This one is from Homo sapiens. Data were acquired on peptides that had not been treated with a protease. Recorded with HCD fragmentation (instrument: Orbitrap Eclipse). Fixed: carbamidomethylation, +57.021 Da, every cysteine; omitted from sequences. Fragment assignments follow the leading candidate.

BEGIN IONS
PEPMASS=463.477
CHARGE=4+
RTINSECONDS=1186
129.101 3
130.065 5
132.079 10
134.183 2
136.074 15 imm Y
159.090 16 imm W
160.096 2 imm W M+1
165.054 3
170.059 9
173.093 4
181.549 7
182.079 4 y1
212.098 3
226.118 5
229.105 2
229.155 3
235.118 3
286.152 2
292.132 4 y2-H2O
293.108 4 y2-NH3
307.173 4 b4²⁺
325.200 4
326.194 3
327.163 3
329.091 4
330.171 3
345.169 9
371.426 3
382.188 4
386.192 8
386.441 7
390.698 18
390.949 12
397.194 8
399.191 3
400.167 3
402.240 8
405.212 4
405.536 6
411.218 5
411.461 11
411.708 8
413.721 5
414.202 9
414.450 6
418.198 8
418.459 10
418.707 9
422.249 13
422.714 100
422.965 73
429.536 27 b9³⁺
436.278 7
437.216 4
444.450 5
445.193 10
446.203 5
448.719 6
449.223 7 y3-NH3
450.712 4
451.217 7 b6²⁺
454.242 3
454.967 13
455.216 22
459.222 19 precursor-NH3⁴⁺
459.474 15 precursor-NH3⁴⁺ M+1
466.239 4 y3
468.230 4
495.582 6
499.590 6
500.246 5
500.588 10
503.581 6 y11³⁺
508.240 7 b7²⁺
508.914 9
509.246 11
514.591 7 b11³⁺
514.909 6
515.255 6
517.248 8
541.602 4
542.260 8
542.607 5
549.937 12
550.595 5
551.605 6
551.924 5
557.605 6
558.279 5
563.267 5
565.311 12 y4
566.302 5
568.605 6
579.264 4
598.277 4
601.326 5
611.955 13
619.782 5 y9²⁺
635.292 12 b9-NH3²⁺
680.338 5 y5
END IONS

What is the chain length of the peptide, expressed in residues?
The peptide is 13 residues long.

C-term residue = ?
Tyrosine, symbol Y.

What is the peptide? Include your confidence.
WRNRCQNRDVRQY
Reliability: firm, 99%

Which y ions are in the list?
y1, y3, y4, y5, y9 and y11.

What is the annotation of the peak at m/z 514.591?
m/z 514.591 is b11³⁺: the first 11 residues (WRNRCQNRDVR), charge 3+.

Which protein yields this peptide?
Lysozyme C (LYZ, P61626), residues 130 to 142.